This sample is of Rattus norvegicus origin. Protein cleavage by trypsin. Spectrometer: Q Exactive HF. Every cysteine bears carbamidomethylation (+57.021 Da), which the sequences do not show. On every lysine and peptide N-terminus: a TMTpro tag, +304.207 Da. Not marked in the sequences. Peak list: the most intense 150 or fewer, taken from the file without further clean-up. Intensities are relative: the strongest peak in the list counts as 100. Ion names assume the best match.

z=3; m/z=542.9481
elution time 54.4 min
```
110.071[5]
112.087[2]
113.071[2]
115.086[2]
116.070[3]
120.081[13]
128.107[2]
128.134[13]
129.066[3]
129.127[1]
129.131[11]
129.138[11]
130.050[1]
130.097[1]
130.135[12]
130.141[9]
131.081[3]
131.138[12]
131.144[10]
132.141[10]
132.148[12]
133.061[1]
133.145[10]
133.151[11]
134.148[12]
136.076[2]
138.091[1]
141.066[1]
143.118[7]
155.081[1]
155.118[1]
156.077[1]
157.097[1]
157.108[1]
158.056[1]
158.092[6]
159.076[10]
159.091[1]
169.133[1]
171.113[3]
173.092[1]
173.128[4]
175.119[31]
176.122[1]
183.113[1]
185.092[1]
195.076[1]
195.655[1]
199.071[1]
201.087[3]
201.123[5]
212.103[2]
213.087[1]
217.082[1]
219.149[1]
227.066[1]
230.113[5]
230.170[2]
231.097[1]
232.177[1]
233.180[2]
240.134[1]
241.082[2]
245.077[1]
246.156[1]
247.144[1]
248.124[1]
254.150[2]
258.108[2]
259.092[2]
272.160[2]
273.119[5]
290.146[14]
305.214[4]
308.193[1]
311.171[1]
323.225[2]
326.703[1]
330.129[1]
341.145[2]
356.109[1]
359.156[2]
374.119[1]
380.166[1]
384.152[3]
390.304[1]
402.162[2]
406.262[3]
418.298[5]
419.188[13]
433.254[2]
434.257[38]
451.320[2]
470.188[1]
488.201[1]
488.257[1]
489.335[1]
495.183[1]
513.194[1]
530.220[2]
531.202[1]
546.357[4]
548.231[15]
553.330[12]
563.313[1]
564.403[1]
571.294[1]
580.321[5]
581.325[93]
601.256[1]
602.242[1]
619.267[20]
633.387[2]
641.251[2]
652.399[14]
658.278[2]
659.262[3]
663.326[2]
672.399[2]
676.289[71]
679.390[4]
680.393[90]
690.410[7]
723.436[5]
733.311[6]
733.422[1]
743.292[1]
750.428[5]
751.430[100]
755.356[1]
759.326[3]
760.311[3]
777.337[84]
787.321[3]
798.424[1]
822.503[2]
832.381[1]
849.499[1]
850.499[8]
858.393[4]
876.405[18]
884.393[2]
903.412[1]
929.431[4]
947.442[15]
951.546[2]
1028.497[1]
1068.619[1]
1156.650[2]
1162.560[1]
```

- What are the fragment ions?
  175.12 [y1 +R], 290.15 [y2 +D], 419.19 [y3 +E], 548.23 [y4 +E], 619.27 [y5 +A], 676.29 [y6 +G], 777.34 [y7 +T], 876.41 [y8 +V], 947.44 [y9 +A], 434.26 [b1 +E], 581.33 [b2 +F], 680.39 [b3 +V], 751.43 [b4 +A], 850.50 [b5 +V], 951.55 [b6 +T], 157.11 [y1-18], 158.09 [y1-17], 273.12 [y2-17], 402.16 [y3-17], 530.22 [y4-18], 531.20 [y4-17], 601.26 [y5-18], 602.24 [y5-17], 658.28 [y6-18], 659.26 [y6-17], 759.33 [y7-18], 760.31 [y7-17], 380.17 [y7-18^2+], 858.39 [y8-18], 929.43 [y9-18], 1028.50 [y10-18], 563.31 [b2-18], 733.42 [b4-18], 406.26 [a1], 553.33 [a2], 652.40 [a3], 723.44 [a4], 822.50 [a5], 129.07 [internal GA], 131.08 [internal TG-28], 141.07 [internal TG-18], 143.12 [internal VA-28], 159.08 [internal TG], 171.11 [internal VA], 173.09 [internal AE-28], 173.13 [internal VT-28], 183.11 [internal VT-18], 201.09 [internal AE], 201.12 [internal VT], 212.10 [internal TGA-18], 217.08 [internal ED-28], 219.15 [internal FV-28], 227.07 [internal ED-18], 230.11 [internal TGA], 231.10 [internal EE-28], 241.08 [internal EE-18], 245.08 [internal ED], 247.14 [internal FV], 254.15 [internal AVT-18], 258.11 [internal GAE], 259.09 [internal EE], 272.16 [internal AVT], 330.13 [internal AEE], 356.11 [internal EED-18], 359.16 [internal TGAE], 374.12 [internal EED], 112.09 [immonium R-17], 120.08 [immonium F], 305.21 [intact tag], 128.13 [tag reporter], 129.13 [tag reporter], 129.13 [tag reporter], 129.14 [tag reporter], 130.14 [tag reporter], 130.14 [tag reporter], 131.14 [tag reporter], 131.14 [tag reporter], 132.14 [tag reporter], 132.15 [tag reporter], 133.15 [tag reporter], 133.15 [tag reporter], 134.15 [tag reporter], 176.12 [y1 iso1]

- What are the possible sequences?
  EFVAVTGAEEDR
Conf.: 0.99